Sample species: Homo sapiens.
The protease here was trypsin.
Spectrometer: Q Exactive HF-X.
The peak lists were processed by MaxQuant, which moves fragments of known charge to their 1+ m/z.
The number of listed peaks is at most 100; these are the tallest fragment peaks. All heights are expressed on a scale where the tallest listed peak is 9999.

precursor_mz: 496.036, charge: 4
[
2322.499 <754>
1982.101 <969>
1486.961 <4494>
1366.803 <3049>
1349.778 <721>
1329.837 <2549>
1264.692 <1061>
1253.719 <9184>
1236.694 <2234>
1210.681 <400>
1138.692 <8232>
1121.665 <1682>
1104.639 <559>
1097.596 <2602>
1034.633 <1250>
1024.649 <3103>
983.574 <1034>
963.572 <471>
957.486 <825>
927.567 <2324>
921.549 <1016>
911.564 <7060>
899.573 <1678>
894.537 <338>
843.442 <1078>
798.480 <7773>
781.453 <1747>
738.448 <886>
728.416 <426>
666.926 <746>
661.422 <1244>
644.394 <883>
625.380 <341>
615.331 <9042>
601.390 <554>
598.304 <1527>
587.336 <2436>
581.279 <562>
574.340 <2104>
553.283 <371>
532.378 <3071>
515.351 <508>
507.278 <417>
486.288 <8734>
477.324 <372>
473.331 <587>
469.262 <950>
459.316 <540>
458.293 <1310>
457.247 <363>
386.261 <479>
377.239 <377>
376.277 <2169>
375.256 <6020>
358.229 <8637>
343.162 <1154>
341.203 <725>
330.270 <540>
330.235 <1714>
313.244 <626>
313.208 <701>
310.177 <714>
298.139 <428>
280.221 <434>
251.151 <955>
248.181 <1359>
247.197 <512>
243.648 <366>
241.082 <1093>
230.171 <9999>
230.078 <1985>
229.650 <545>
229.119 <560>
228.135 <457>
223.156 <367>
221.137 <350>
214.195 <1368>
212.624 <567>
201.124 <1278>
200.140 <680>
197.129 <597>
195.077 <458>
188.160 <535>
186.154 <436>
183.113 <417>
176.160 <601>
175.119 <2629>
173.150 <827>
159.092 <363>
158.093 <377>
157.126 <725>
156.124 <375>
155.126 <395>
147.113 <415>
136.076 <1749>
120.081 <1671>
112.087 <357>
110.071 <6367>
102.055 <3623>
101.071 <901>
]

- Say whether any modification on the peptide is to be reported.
  Yes (a TMT 6/10/11-plex tag on the N-terminus and a TMT 6/10/11-plex tag on K11).

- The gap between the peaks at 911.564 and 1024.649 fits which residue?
  The residue matching the gap of 113.085 is leucine or isoleucine (L/I), residue mass 113.084.

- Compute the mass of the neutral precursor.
  1980.115 Da, obtained as 4 × (m/z − 1.00728).

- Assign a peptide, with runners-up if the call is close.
  [TMT6plex]-QQELDNLLHEK[TMT6plex]R
Match confidence: 0.99

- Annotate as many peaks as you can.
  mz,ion
101.071,Imm-Q
102.055,Imm-E
110.071,Imm-H
112.087,Imm-R-NH3
158.093,y1-NH3+
175.119,y1+
200.140,internal NL-CO
201.124,internal LD-CO
223.156,internal LH-CO
228.135,internal NL
229.119,internal LD
230.078,internal DN
230.171,intact tag
251.151,internal LH
330.235,a1+
343.162,internal LDN
358.229,b1+
458.293,a2+
469.262,b2-NH3+
486.288,b2+
515.351,y2-NH3+
532.378,y2+
587.336,a3+
598.304,b3-NH3+
615.331,b3+
644.394,y3-NH3+
661.422,y3+
728.416,b4+
781.453,y4-NH3+
798.480,y4+
843.442,b5+
894.537,y5-NH3+
911.564,y5+
957.486,b6+
1024.649,y6+
1121.665,y7-NH3+
1138.692,y7+
1236.694,y8-NH3+
1253.719,y8+
1349.778,y9-NH3+
1366.803,y9+

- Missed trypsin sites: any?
  It contains 1, located after K11.